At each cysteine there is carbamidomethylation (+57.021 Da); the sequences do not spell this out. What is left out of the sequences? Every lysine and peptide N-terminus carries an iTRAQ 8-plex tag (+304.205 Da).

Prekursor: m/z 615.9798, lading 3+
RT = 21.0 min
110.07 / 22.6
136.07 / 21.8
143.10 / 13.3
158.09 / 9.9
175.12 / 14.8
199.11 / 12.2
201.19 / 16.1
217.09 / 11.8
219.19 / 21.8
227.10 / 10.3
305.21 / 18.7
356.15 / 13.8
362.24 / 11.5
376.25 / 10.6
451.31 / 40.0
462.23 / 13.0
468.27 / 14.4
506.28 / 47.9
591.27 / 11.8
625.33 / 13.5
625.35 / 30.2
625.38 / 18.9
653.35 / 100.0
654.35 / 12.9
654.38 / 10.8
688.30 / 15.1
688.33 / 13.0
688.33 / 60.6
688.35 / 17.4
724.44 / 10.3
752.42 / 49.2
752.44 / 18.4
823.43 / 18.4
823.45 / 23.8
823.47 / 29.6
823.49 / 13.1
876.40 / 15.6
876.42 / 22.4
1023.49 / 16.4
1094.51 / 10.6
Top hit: GSGFVAFSTPEEASR (confidence 99%)
Modified residues: only the fixed ones; Formula: C74[13C]7H124N21[15N]O27; Mass error: -1.9 ppm; Explained intensity: 47%; Bonds covered: 10 of 14; Precursor neutral mass: 1844.918 Da; Order not shown by the fragments: S2-G3, S8-T9, E12-S14
Fragment matches: y1-NH3 at 158.09; y1 at 175.12; TP internal at 199.11; PE internal at 227.10; whole tag at 305.21; PEE internal at 356.15; b1 at 362.24; y4 at 462.23; b3 at 506.28; y5 at 591.27; b4 at 653.35; y6 at 688.33; b5 at 752.42; b6 at 823.47; y8 at 876.40; y9 at 1023.49; y10 at 1094.51

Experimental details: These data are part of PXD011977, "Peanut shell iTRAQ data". Sampled organism(s): Arachis hypogaea. Conditions of this sample: run type: fraction series; material: shell; extract: high-pH reversed-phase peptide fraction; itraq channels: mixed treatment conditions. Digestion protease: trypsin. What were the spectra measured on? TripleTOF 5600.